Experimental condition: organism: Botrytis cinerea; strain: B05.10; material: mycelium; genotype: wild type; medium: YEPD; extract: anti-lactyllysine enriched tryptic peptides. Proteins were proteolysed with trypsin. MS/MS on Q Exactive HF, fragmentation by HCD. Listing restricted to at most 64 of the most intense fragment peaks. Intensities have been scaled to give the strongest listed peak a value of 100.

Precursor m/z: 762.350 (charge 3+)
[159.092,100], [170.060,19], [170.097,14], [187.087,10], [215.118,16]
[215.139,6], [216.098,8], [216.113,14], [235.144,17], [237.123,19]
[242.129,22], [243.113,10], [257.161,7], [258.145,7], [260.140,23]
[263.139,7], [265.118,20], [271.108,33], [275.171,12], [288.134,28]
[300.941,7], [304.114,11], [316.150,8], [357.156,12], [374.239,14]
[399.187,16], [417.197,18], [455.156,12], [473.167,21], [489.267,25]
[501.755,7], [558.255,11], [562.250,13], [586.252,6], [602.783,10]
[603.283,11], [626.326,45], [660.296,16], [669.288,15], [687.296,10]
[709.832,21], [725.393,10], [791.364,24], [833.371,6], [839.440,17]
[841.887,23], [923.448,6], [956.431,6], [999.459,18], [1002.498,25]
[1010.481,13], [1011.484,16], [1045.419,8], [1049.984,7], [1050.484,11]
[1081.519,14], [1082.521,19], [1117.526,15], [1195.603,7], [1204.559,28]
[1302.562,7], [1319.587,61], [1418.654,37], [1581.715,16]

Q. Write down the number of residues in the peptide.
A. Peptide length = 19 residues.

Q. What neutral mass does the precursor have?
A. (m/z − 1.00728) × 3 = 2284.028 Da.

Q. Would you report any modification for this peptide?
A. The answer is no.

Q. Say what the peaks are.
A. 275.171 (y_2), 374.239 (y_3), 489.267 (y_4), 626.326 (y_5), 725.393 (y_6), 839.440 (y_7), 1002.498 (y_8), 501.755 (y_8++), 1117.526 (y_9), 1204.559 (y_10), 602.783 (y_10++), 1319.587 (y_11), 660.296 (y_11++), 1418.654 (y_12), 709.832 (y_12++), 1581.715 (y_13), 791.364 (y_13++), 841.887 (y_14++), 999.459 (y_17++), 1049.984 (y_18++), 288.134 (b_2), 603.283 (b_5), 257.161 (y_2-H2O), 258.145 (y_2-NH3), 1302.562 (y_11-NH3), 833.371 (y_14-NH3++), 357.156 (b_3-H2O), 260.140 (a_2), 215.139 (int. LT), 235.144 (int. YV-CO), 237.123 (int. TY-CO), 263.139 (int. YV), 265.118 (int. TY), 304.114 (int. TSD), 316.150 (int. SDL), 417.197 (int. TSDL), 159.092 (imm(W)), 1050.484 (y_18++ M+1)

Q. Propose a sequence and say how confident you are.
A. WTSDLTYVDSDYNVHDVQK
Probability: 99%

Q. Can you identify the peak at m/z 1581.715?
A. The identity of the m/z 1581.715 peak is y_13: the last 13 residues (YVDSDYNVHDVQK), charge 1+.

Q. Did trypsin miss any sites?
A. Zero missed sites.